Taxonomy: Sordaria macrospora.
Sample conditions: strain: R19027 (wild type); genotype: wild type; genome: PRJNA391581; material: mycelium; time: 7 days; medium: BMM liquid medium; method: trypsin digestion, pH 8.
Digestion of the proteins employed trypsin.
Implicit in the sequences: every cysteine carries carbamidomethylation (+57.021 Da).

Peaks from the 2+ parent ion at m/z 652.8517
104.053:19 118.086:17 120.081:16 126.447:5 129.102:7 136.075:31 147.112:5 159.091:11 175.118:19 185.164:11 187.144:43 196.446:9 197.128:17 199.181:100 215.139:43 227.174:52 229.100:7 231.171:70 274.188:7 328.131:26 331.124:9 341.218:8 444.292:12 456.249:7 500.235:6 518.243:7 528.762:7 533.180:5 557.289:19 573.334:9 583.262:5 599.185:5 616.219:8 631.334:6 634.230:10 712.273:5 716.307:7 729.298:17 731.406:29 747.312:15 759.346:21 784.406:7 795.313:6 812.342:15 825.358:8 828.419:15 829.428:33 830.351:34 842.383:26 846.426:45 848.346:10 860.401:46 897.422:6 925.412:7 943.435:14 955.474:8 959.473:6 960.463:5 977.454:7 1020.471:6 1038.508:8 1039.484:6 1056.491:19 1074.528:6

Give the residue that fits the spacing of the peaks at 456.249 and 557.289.
The residue matching the gap of 101.040 is threonine (T), residue mass 101.048.

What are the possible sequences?
LINDTSDTLTLV, firm

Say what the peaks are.
199.181 is a_2 | 231.171 is y_2 | 227.174 is b_2 | 860.401 is b_8 | 842.383 is b_8-H2O | 759.346 is b_7 | 557.289 is b_5 | 118.086 is y_1 | 331.124 is internal NDT | 955.474 is b_9-H2O | 341.218 is b_3 | 456.249 is b_4 | 1074.528 is b_10

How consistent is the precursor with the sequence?
The deviation from the calculated m/z of 652.8508 is +1.3 ppm.

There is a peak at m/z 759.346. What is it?
Peak m/z 759.346 -> b_7: the first 7 residues (LINDTSD), charge 1+.

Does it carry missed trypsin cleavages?
No site was missed.